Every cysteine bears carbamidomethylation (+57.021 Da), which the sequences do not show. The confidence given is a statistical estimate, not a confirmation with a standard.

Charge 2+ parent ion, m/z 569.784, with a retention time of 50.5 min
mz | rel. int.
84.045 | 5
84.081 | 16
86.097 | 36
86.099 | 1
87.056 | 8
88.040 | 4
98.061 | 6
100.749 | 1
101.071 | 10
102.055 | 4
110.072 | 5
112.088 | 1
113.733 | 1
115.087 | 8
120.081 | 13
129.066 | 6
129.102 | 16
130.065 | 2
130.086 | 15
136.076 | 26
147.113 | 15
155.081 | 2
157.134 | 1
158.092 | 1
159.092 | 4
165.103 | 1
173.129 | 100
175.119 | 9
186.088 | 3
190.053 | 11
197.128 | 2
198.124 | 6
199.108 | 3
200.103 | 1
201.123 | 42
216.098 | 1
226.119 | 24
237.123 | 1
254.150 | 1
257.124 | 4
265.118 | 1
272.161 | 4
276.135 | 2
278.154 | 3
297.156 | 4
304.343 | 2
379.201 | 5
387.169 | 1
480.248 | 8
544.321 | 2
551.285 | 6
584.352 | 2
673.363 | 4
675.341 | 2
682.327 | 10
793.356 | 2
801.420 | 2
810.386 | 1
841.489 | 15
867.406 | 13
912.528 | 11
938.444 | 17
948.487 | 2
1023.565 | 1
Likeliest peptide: SLAGQMATTMK (very strong)
Mods: none | Chemical formula: C46H83N13O16S2 | Intensity explained: 63% | Bonds covered: 9 of 10 | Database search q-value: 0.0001 | Stretches of unproven order: S1-L2
Peak annotations: immonium Q-NH3 = 84.045, immonium K-NH3 = 84.081, immonium L/I = 86.097, immonium Q = 101.071, internal AG = 129.066, y1-H2O = 129.102, y1-NH3 = 130.086, y1 = 147.113, internal GQ-CO = 158.092, a2 = 173.129, internal GQ = 186.088, b2 = 201.123, b3-H2O = 254.150, internal AGQ = 257.124, b3 = 272.161, y2 = 278.154, y3 = 379.201, y4 = 480.248, y5 = 551.285, y6 = 682.327, y7-NH3 = 793.356, y7 = 810.386, y8 = 867.406, y9 = 938.444

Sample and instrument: Digest: trypsin. Instrument: Q Exactive.